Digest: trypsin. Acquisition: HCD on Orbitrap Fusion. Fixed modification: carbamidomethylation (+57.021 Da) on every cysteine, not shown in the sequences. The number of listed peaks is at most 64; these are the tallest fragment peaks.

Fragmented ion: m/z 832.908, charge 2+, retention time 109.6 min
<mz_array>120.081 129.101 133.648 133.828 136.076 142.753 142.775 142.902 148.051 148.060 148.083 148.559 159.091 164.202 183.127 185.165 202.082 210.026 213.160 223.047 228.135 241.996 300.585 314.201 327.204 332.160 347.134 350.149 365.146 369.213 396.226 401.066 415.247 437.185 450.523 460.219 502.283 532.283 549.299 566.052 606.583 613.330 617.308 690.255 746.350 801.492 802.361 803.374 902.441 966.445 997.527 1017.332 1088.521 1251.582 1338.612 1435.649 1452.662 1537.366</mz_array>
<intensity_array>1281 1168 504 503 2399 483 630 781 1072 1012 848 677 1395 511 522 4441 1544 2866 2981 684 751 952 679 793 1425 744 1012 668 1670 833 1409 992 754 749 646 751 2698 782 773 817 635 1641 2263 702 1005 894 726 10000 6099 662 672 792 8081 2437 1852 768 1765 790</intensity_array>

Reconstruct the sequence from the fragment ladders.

The precursor ion at m/z 832.908 carries charge 2+, so its neutral mass is 1663.801 Da.

Reading from the C-terminal end, the y series starts at water plus a proton (19.018):
y(n) 314.201: +295.183 = an unassigned stretch
y(n) 415.247: +101.046 = T
y(n) 502.283: +87.036 = S
y(n) 617.308: +115.025 = D
y(n) 746.350: +129.042 = E
y(n) 803.374: +57.024 = G
y(n) 902.441: +99.067 = V
y(n) 1088.521: +186.080 = W
y(n) 1251.582: +163.061 = Y
y(n) 1338.612: +87.030 = S
y(n) 1452.662: +114.050 = N
How far from the last y ion to MH+? 212.15 = a gap that fits L/I + V (order open)

The b ladder begins at 1.007 (a proton) and is read from the N-terminus:
b2 213.160: +212.153 = a gap that fits L/I + V (order open)
b3 327.204: +114.044 = N

Reading, N- to C-terminus: [212.153 Da]NSYWVGEDST[295.183 Da] (unresolved stretches are given as masses).

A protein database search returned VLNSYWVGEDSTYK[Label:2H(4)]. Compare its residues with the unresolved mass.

VL accounts for the 212.153 gap (calc. 212.152).
YK[Label:2H(4)] accounts for the 295.183 gap (calc. 295.183).
Whole peptide: calculated 1663.803 Da, measured 1663.801.

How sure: very strong
Peak identities:
136.076 → imm(Y)
159.091 → imm(W)
185.165 → a2
202.082 → internal-NS
213.160 → b2
228.135 → internal-LN
314.201 → y2
327.204 → b3
347.134 → internal-NSY-H2O
350.149 → internal-YW
365.146 → internal-NSY
396.226 → b4-H2O
415.247 → y3
437.185 → internal-SYW
502.283 → y4
617.308 → y5
746.350 → y6
803.374 → y7
902.441 → y8
1088.521 → y9
1251.582 → y10
1338.612 → y11
1452.662 → y12